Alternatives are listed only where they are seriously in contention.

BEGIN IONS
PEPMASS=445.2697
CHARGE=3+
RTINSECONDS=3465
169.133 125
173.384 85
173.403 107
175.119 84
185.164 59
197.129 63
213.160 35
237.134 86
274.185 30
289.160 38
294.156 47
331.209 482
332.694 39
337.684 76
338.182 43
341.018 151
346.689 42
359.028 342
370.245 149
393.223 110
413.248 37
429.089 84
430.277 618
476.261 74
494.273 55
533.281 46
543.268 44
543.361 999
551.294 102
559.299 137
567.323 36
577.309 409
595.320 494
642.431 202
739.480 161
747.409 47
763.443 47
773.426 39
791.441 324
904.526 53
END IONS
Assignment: VHGVTTPVIVGVR
Confidence: 0.99
Modifications: none
Elemental formula: C60H104N18O16
Theoretical neutral mass: 1332.7878 Da
Backbone bonds with an ion: 11 of 12
Protein's organism: Ferrimicrobium acidiphilum
Order taken from the database: V1-H2
Matched peaks: 169.133 (int PV-CO), 175.119 (y1), 185.164 (int VI-CO), 197.129 (int PV), 213.160 (int VI), 237.134 (b2), 274.185 (y2), 289.160 (b6-H2O(2+)), 294.156 (b3), 331.209 (y3), 337.684 (b7-H2O(2+)), 346.689 (b7(2+)), 370.245 (y7(2+)), 393.223 (b4), 413.248 (y4-NH3), 430.277 (y4), 476.261 (b5-H2O), 494.273 (b5), 543.361 (y5), 567.323 (a6), 577.309 (b6-H2O), 595.320 (b6), 642.431 (y6), 739.480 (y7), 763.443 (a8), 773.426 (b8-H2O), 791.441 (b8), 904.526 (b9)

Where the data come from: Sample source (organism): Ferrimicrobium acidiphilum DSM 19497. Experimental condition: run type: fraction series; strain: DSM 19497; material: cells; fraction: basic reverse phase fraction 12. Peptides were generated by digestion with trypsin. Spectra from Orbitrap Fusion, fragmentation method HCD.